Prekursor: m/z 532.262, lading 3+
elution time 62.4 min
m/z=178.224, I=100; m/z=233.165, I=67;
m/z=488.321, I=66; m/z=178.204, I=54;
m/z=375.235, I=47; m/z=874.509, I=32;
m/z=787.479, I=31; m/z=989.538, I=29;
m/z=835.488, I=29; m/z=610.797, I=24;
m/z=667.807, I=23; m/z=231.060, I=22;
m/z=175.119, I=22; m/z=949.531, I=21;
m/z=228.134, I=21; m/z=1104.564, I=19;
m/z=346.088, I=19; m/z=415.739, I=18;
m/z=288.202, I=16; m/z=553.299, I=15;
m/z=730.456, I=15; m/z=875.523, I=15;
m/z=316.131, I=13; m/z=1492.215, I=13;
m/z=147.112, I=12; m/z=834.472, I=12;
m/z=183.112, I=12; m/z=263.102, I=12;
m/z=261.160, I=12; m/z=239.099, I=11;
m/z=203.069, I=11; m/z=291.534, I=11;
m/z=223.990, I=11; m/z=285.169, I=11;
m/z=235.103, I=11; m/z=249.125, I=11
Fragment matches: a2 233.165, y4 488.321, y3 375.235, y7 874.509, y6 787.479, y8 989.538, y11 2+ 667.807, int. DD 231.060, y1 175.119, y9 1104.564, int. DDD 346.088, y2 288.202, y5 730.456, int. FD 263.102, b2 261.160
Match: LFDDDDSGK(gg)ISLR - firm
Modifications: a diglycine remnant of ubiquitin on K9
Formula: C67H107N19O26
Calculated mass: 1593.7635 Da
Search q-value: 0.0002
Protein: Centrin-3 (CETN3, O15182)
Protein's organism: Homo sapiens

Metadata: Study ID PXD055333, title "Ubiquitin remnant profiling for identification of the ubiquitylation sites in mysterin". The material is from Homo sapiens. Experimental condition: strain: HEK293T; material: cells; genotype: mysterin RING finger and RZ finger mutant (H4014N/H4509A) overexpression; extract: K-ε-GG ubiquitin remnant peptide enrichment. Digestion of the proteins employed trypsin. Instrument = Orbitrap Fusion Lumos; fragmentation = HCD.